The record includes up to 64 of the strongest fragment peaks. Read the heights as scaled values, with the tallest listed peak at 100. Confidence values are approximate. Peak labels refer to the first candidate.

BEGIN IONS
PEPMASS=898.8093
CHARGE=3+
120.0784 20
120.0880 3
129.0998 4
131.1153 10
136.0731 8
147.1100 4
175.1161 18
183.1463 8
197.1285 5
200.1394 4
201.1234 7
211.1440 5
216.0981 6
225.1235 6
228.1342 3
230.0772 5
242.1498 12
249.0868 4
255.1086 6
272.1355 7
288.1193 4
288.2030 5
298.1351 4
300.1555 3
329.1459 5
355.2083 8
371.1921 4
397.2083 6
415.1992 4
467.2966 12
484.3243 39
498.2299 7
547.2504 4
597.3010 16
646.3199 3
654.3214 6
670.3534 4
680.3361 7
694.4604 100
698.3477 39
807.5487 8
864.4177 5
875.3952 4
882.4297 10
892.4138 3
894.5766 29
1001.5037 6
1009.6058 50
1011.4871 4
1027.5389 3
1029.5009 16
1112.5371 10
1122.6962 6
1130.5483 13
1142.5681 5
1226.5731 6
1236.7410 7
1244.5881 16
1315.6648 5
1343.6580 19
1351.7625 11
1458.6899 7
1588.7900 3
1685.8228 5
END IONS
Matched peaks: y1 +R = 175.1161 | y2 +L = 288.2030 | y4 +PV = 484.3243 | y6 +PI = 694.4604 | y7 +L = 807.5487 | y8 +S = 894.5766 | y9 +D = 1009.6058 | y10 +I = 1122.6962 | y11 +N = 1236.7410 | y12 +D = 1351.7625 | b2 +DR = 272.1355 | b4 +PE = 498.2299 | b5 +V = 597.3010 | b6 +T = 698.3477 | b8 +PS = 882.4297 | b9 +F = 1029.5009 | b10 +T = 1130.5483 | b11 +N = 1244.5881 | b12 +V = 1343.6580 | b13 +D = 1458.6899 | b15 +NI = 1685.8228 | y4-17 = 467.2966 | b2-17 = 255.1086 | b6-18 = 680.3361 | b8-18 = 864.4177 | b9-18 = 1011.4871 | b10-18 = 1112.5371 | b11-18 = 1226.5731 | b16-17^2 = 892.4138 | a6 = 670.3534 | a9 = 1001.5037 | a12 = 1315.6648 | internal-PV = 197.1285 | internal-NI-28 = 200.1394 | internal-VT = 201.1234 | internal-LP = 211.1440 | internal-TN = 216.0981 | internal-NI = 228.1342 | internal-DN = 230.0772 | internal-NVD = 329.1459 | internal-PSFTN = 547.2504 | internal-PSFTNV = 646.3199 | F immonium = 120.0784
Peptide: DRPEVTPSFTNVDNIDSLPIPVLR
Probability correct: 99%
Mods: none | Monoisotopic mass: 2693.4024 Da | Error: +1.3 ppm | Share of listed intensity explained: 83% | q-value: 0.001 | Order taken from the database: D1-R2, P3-E4, P7-S8, P19-I20, P21-V22

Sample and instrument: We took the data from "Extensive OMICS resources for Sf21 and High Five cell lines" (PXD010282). Species in the dataset: Spodoptera frugiperda and Trichoplusia ni. The sample: strain: Sf21; material: cells; extract: tryptic peptides, high pH reversed-phase prefractionated; method: MaxQuant Andromeda peak list, HCD FTMS. Enzyme: trypsin. Note that fragments of known charge are reported as if singly charged.